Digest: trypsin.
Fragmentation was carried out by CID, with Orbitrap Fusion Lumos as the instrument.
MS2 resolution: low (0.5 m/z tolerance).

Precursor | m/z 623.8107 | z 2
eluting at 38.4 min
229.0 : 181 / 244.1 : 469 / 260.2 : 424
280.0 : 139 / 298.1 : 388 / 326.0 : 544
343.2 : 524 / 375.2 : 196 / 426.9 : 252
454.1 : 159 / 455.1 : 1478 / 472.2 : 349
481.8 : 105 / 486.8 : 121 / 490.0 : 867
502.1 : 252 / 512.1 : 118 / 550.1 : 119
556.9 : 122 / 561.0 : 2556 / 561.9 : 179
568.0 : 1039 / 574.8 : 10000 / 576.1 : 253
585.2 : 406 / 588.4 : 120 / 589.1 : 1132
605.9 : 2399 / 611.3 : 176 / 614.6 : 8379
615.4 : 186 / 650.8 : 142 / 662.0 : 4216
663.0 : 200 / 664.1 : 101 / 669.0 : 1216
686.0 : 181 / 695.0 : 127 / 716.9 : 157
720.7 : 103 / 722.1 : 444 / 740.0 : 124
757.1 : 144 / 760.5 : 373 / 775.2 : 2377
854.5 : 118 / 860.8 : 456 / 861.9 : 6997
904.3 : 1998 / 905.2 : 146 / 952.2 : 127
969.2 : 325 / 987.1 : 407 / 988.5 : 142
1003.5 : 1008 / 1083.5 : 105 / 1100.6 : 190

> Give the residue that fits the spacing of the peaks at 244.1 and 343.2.
The gap is 99.1, which matches valine (V), residue mass 99.1.

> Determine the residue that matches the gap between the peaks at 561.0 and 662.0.
Taking the difference yields 101.0, in agreement with threonine (T), residue mass 101.0.

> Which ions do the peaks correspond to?
260.2 [y2 +LK]; 490.0 [y4 +DD]; 561.0 [y5 +A]; 662.0 [y6 +T]; 775.2 [y7 +L]; 904.3 [y8 +E]; 1003.5 [y9 +V]; 502.1 [y9(2+)]; 244.1 [b2 +QD]; 343.2 [b3 +V]; 585.2 [b5 +EL]; 987.1 [b9]; 326.0 [b3-17]; 455.1 [b4-17]; 568.0 [b5-17]; 669.0 [b6-17]; 969.2 [b9-18]; 614.6 [precursor-18(2+)]; 561.9 [y5 13C]; 663.0 [y6 13C]; 905.2 [y8 13C]

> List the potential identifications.
QDVELTADDLK
Match probability: 99%

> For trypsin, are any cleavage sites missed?
No, none.

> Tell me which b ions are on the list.
b2, b3, b5 and b9.

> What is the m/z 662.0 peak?
m/z 662.0 is identified as y6, representing the last 6 residues (TADDLK), charge 1+.

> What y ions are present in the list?
y2, y4, y5, y6, y7, y8 and y9.